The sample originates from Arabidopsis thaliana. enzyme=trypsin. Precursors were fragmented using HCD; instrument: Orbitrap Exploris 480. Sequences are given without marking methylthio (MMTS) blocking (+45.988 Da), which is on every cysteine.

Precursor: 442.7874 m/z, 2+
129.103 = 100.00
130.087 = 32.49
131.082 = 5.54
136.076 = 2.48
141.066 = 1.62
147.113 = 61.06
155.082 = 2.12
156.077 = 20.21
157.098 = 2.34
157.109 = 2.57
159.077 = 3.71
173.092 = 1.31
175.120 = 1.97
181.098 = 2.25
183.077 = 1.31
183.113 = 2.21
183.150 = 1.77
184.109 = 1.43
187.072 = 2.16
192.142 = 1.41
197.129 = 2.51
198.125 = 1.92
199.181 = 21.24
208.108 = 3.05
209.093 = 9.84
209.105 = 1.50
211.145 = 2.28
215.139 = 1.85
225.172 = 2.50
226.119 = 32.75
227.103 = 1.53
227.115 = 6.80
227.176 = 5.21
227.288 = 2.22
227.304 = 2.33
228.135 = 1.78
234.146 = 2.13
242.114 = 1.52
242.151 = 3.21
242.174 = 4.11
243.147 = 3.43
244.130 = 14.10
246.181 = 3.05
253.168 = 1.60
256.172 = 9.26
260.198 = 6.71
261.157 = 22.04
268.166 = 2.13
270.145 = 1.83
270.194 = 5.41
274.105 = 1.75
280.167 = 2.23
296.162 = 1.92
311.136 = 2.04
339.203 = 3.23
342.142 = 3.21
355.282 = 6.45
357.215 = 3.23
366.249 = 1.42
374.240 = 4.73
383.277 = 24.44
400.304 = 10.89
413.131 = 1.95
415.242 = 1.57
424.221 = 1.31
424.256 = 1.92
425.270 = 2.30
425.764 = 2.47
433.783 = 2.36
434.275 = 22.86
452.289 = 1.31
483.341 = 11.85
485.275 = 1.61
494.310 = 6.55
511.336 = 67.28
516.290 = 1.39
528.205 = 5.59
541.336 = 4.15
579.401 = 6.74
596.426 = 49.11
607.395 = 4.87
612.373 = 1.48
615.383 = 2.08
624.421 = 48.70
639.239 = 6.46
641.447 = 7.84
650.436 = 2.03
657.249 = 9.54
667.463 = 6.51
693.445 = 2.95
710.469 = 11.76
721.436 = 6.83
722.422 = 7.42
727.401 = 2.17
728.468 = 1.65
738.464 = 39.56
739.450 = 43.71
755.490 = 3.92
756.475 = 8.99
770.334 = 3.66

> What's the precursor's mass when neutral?
Multiplying (m/z − 1.00728) by 2 gives a neutral mass of 883.560 Da.

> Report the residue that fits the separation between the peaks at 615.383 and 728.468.
Here the gap is 113.085, a match for leucine or isoleucine (L/I) with its residue mass of 113.084.

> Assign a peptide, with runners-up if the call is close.
RLLQLNK (confidence 99%)

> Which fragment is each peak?
147.113 -> y1+, 261.157 -> y2+, 374.240 -> y3+, 615.383 -> y5+, 728.468 -> y6+, 270.194 -> b2+, 383.277 -> b3+, 511.336 -> b4+, 256.172 -> b4++, 624.421 -> b5+, 738.464 -> b6+, 129.103 -> y1-H2O+, 130.087 -> y1-NH3+, 243.147 -> y2-H2O+, 244.130 -> y2-NH3+, 357.215 -> y3-NH3+, 485.275 -> y4-NH3+, 253.168 -> b2-NH3+, 366.249 -> b3-NH3+, 494.310 -> b4-NH3+, 607.395 -> b5-NH3+, 721.436 -> b6-NH3+, 355.282 -> a3+, 483.341 -> a4+, 596.426 -> a5+, 710.469 -> a6+, 433.783 -> precursor-H2O++, 434.275 -> precursor-NH3++, 199.181 -> int(LL-CO), 227.176 -> int(LL), 228.135 -> int(LN), 242.151 -> int(LQ)

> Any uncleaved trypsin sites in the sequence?
missed=1; after R1.